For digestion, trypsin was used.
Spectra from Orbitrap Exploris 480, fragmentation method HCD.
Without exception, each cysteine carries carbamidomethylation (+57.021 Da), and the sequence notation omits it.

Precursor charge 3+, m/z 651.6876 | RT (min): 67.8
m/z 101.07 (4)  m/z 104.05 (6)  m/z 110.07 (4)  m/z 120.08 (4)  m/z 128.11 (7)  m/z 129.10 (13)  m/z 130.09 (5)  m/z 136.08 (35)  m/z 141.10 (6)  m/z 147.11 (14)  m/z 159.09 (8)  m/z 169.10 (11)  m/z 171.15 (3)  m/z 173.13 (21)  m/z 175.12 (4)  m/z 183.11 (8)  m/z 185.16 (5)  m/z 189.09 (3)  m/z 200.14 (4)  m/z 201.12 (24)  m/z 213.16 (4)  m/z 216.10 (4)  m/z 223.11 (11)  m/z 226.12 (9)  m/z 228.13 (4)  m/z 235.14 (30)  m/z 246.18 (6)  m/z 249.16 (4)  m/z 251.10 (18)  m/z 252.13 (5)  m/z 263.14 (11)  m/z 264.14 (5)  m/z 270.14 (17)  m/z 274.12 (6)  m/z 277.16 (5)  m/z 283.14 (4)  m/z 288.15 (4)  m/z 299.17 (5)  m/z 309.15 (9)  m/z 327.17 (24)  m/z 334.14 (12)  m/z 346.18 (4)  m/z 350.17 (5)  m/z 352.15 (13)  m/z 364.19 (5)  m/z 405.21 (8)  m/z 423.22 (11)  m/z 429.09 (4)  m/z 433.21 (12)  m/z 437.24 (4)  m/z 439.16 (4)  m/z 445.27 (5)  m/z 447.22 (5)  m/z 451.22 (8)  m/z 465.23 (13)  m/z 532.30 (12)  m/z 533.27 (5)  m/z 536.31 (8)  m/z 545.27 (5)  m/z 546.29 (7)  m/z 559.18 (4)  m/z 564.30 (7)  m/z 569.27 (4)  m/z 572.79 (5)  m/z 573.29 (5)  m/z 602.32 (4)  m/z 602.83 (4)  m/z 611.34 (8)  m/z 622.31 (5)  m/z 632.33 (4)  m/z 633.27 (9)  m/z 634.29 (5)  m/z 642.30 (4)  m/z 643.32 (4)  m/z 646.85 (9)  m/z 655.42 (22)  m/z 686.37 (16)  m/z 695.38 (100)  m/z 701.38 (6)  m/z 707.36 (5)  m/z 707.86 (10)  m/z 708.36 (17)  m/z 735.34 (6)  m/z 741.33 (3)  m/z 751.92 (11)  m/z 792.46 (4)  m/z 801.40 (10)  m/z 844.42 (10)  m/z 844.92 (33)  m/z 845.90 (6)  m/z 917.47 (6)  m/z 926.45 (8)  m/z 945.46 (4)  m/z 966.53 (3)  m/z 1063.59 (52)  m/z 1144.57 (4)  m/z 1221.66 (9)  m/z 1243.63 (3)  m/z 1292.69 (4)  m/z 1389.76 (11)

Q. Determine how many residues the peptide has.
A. A total of 19 residues.

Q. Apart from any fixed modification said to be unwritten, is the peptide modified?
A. No reportable modification.

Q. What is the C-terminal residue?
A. K, that is, lysine.

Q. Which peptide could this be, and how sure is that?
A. VTSYLPAGTPSSHPIAQVK 0.99

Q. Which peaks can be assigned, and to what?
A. 695.38 = y14++ | 1063.59 = y10 | 136.08 = imm Y | 201.12 = b2 | 327.17 = internal PAGT | 655.42 = y6 | 173.13 = a2 | 251.10 = internal SY | 270.14 = b3-H2O | 686.37 = y14-H2O++ | 147.11 = y1 | 465.23 = internal TSYL | 129.10 = y1-H2O | 352.15 = internal TSY | 532.30 = y10++ | 334.14 = internal TSY-H2O | 433.21 = b4-H2O | 751.92 = y15++ | 169.10 = internal PA | 1389.76 = y14 | 223.11 = internal SY-CO | 423.22 = a4 | 226.12 = internal PAG | 646.85 = y13++ | 1221.66 = y12 | 183.11 = b2-H2O | 536.31 = a5 | 611.34 = y12++ | 451.22 = b4 | 546.29 = b5-H2O | 564.30 = b5 | 141.10 = internal PA-CO | 246.18 = y2 | 364.19 = internal SYL | 299.17 = internal AQV | 277.16 = internal YL | 445.27 = y4 | 130.09 = y1-NH3 | 110.07 = imm H | 200.14 = internal QV-CO | 228.13 = internal QV | 346.18 = internal SYL-H2O | 1292.69 = y13 | 792.46 = y7 | 602.32 = y12-H2O++ | 288.15 = b3 | 101.07 = imm Q | 602.83 = y12-NH3++ | 249.16 = internal YL-CO | 966.53 = y9 | 189.09 = internal TS

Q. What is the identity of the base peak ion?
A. m/z 695.38 = y14++; the last 14 residues (PAGTPSSHPIAQVK), charge 2+.

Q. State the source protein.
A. Urease accessory protein UreE (ureE, Q1MCW2, Rhizobium johnstonii), residues 4 to 22; it is shared, with other genes numbering 1.

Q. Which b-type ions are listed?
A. b2, b3, b4 and b5.